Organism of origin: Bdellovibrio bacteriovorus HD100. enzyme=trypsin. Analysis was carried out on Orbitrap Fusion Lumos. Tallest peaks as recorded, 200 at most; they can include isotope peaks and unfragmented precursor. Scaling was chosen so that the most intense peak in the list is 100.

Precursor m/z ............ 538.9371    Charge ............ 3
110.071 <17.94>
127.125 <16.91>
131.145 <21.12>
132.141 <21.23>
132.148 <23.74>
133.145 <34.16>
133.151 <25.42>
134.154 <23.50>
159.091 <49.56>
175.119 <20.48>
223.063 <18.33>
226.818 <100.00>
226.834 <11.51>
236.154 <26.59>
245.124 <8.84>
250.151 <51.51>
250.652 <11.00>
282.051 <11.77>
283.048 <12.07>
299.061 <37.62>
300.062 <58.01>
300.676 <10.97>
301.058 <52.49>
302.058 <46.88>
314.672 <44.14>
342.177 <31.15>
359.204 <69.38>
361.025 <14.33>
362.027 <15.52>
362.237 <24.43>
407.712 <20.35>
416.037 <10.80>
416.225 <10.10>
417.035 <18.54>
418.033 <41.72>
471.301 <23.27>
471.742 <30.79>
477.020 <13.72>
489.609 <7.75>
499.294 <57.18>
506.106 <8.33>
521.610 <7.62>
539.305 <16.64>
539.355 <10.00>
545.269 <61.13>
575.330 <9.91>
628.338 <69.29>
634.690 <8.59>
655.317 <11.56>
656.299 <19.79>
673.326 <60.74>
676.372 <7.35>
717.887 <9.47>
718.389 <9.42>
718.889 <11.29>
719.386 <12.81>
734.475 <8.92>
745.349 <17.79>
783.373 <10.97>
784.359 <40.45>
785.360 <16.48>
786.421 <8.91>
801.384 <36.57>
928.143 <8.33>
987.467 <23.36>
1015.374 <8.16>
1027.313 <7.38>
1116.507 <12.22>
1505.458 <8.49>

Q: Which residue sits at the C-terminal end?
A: R (arginine).

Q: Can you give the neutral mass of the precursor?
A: 1613.789 Da, found by subtracting 1.00728 from the m/z and multiplying the difference by 3.

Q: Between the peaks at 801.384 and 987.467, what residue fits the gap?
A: Subtraction gives 186.083, which matches the residue mass of tryptophan (W) (186.079).

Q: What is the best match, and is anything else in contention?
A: [TMTpro]-GHEWQQGEPSR (99%)

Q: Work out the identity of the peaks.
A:
imm. H	110.071
reporter ion	127.125
reporter ion	131.145
reporter ion	132.141
reporter ion	132.148
reporter ion	133.145
reporter ion	133.151
reporter ion	134.154
imm. W	159.091
y1	175.119
y2-NH3	245.124
b2(2+)	250.151
b2(2+) 13C	250.652
b3(2+)	314.672
y3-NH3	342.177
y3	359.204
b1	362.237
b4(2+)	407.712
a2	471.301
b5(2+)	471.742
b2	499.294
y5	545.269
b3	628.338
y6-H2O	655.317
y6-NH3	656.299
y6	673.326
y7-H2O	783.373
y7-NH3	784.359
y7-NH3 13C	785.360
y7	801.384
y8	987.467
y9	1116.507

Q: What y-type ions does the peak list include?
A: y1, y3, y5, y6, y7, y8 and y9.